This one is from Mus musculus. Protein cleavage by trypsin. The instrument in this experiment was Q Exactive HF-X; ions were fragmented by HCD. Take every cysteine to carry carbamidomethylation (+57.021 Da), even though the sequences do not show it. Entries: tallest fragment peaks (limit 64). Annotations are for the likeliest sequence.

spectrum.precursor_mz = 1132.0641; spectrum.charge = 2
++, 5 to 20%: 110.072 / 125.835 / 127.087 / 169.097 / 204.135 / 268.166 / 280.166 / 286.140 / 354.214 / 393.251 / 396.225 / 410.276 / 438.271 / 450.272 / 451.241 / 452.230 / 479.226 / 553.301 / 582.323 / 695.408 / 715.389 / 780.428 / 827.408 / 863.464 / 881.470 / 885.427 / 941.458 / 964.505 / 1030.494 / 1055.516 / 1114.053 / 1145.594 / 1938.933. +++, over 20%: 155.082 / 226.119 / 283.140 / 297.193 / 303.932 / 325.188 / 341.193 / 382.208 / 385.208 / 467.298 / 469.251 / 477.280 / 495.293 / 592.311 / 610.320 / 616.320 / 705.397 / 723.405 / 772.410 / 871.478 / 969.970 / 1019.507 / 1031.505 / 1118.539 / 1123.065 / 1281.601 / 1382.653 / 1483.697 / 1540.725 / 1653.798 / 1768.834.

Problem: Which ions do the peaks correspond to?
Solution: 110.072 is imm. H, 127.087 is a2, 155.082 is b2, 169.097 is internal PA, 204.135 is y2, 226.119 is b3, 268.166 is internal PAV, 286.140 is internal GID, 297.193 is a4, 325.188 is b4, 341.193 is y3, 354.214 is a5, 382.208 is b5, 385.208 is internal VGID, 438.271 is internal PAVGI, 451.241 is y4-H2O, 452.230 is y4-NH3, 467.298 is a6, 469.251 is y4, 477.280 is b6-H2O, 495.293 is b6, 553.301 is internal PAVGID, 582.323 is a7, 592.311 is b7-H2O, 610.320 is b7, 616.320 is y5, 695.408 is a8, 705.397 is b8-H2O, 715.389 is y6, 723.405 is b8, 772.410 is y7, 780.428 is b9, 827.408 is y15^2, 863.464 is b10-H2O, 871.478 is y8, 881.470 is b10, 941.458 is y17^2, 964.505 is b11-H2O, 969.970 is y18^2, 1019.507 is y19^2, 1030.494 is b20^2, 1031.505 is y9, 1118.539 is y10, 1123.065 is p-H2O^2, 1145.594 is b12, 1281.601 is y11, 1382.653 is y12, 1483.697 is y13, 1540.725 is y14, 1653.798 is y15, 1768.834 is y16, 1938.933 is y18

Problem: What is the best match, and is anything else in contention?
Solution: GPAVGIDLGTTYSCVGVFQHGK (confident)